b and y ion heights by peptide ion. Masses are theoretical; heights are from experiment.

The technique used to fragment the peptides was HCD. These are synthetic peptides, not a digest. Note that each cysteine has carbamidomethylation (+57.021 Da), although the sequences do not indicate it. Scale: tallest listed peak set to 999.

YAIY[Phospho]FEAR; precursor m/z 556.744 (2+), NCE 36
175.119	200	y_1
235.108	350	b_2
246.156	390	y_2
348.192	10	b_3
375.199	100	y_3
439.694	170	y_6^2+
475.213	20	y_7^2+
522.267	400	y_4
765.297	999	y_5
878.381	609	y_6
949.418	360	y_7

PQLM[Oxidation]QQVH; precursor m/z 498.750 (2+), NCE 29
156.077	999	y_1
226.119	949	b_2
255.145	140	y_2
339.203	150	b_3
486.238	150	b_4
614.297	40	b_5
658.298	170	y_5
742.355	150	b_6
771.382	470	y_6
841.424	150	b_7
899.440	90	y_7

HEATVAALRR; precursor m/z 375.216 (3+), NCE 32
175.119	460	y_1
222.656	20	y_3^2+
258.174	30	y_4^2+
267.109	300	b_2
293.693	90	y_5^2+
331.220	30	y_2
338.146	40	b_3
343.227	100	y_6^2+
393.751	220	y_7^2+
429.269	859	y_8^2+
439.194	110	b_4
444.304	50	y_3
475.264	20	b_9^2+
493.791	999	y_9^2+
515.341	100	y_4
538.262	60	b_5
586.378	180	y_5
609.299	30	b_6
685.447	50	y_6
786.494	30	y_7